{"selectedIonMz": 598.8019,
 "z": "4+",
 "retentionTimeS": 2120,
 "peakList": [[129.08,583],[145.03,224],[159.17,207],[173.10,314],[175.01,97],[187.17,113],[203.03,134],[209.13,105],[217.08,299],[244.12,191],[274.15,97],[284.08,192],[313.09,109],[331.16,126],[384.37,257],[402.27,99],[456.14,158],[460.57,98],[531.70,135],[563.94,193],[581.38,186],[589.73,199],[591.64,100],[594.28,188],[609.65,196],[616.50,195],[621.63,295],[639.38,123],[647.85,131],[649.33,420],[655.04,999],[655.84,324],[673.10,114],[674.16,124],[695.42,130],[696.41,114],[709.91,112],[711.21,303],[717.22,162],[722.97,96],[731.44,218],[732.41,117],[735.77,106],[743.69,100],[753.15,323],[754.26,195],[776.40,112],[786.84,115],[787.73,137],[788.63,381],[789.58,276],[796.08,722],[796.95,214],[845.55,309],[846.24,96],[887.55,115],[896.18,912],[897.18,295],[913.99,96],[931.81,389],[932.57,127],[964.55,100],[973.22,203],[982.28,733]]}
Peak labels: [(616.50, "y11++"), (731.44, "y13++"), (796.08, "y14++"), (845.55, "y15++"), (896.18, "y16++"), (931.81, "y17++"), (982.28, "y18++"), (655.04, "y18+++"), (129.08, "b2"), (244.12, "b3"), (331.16, "b4"), (581.38, "b12++"), (788.63, "b16++"), (313.09, "b4-H2O"), (674.16, "y12++ or b14++"), (973.22, "b19++ or y18-H2O++")]
Candidate peptides: {"GADSVTATVEDDKGKTQQLTAEK": "confident"}
Modified residues: none
Formula: C98H166N28O41
Error: +0.8 ppm
Matched intensity: 44%
Bond coverage: 11 of 22
Precursor neutral mass: 2391.178 Da

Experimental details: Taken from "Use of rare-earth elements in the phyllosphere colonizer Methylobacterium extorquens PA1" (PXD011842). Sample origin: Methylorubrum extorquens PA1. Conditions of this sample: strain: PA1; material: bacterial cells; setting: in planta (Arabidopsis thaliana phyllosphere). The sample was digested using trypsin. The measurements used Orbitrap Fusion as the mass spectrometer and HCD for fragmentation. Expect fragment mass errors of up to 0.5 m/z.